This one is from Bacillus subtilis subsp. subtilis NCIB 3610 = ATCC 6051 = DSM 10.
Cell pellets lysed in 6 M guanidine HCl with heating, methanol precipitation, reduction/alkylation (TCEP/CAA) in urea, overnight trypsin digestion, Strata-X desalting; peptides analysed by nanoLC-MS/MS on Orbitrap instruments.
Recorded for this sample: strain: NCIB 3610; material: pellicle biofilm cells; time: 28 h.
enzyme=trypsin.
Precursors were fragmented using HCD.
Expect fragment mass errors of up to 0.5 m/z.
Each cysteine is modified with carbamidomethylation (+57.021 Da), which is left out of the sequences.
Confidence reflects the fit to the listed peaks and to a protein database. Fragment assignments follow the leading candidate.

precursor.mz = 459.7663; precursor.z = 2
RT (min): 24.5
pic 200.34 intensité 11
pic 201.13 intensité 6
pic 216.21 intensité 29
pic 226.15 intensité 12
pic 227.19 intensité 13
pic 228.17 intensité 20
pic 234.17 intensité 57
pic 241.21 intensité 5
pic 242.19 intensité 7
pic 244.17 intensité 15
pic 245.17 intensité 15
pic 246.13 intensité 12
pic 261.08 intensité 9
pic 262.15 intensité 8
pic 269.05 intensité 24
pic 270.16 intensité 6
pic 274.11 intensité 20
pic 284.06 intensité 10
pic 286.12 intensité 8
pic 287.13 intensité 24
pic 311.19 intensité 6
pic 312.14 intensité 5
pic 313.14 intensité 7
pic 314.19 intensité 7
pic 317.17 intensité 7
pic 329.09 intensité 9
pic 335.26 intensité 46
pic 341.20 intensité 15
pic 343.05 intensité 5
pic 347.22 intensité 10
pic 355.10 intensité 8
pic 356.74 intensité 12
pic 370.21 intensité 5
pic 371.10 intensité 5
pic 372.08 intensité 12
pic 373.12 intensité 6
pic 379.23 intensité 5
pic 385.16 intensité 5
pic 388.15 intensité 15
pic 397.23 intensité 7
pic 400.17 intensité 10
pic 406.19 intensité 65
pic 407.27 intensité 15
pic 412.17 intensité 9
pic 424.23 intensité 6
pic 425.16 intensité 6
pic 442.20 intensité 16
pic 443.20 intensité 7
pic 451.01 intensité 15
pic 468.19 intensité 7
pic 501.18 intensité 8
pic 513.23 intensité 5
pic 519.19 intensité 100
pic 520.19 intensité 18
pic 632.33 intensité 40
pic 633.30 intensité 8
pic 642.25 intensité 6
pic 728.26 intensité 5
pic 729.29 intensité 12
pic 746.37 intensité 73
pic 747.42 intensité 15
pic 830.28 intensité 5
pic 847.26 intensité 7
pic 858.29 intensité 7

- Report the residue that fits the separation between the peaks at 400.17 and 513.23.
  Between the peaks lies a gap of 113.06, matching leucine or isoleucine (L/I), for which the residue mass is 113.08.

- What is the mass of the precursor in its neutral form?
  Using (m/z − 1.00728) × 2, the mass is 917.518 Da.

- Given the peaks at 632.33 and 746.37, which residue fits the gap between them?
  Gap 114.04: asparagine (N), residue mass 114.04.

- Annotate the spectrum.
  234.17: y2, 269.05: b3-18, 287.13: b3, 317.17: y3-18, 335.26: y3, 388.15: y4-18, 400.17: b4, 406.19: y4, 407.27: y4+i, 424.23: y8(2+), 451.01: precursor-18(2+), 513.23: b5, 519.19: y5, 520.19: y5+i, 632.33: y6, 633.30: y6+i, 746.37: y7, 747.42: y7+i

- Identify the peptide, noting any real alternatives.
  1. ATNILATSK (confidence 99%)

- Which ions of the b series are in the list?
  b3, b4 and b5.

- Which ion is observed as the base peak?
  The peak at m/z 519.19 is assigned to y5, which represents the last 5 residues (LATSK), charge 1+.

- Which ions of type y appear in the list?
  y2, y3, y4, y5, y6, y7 and y8.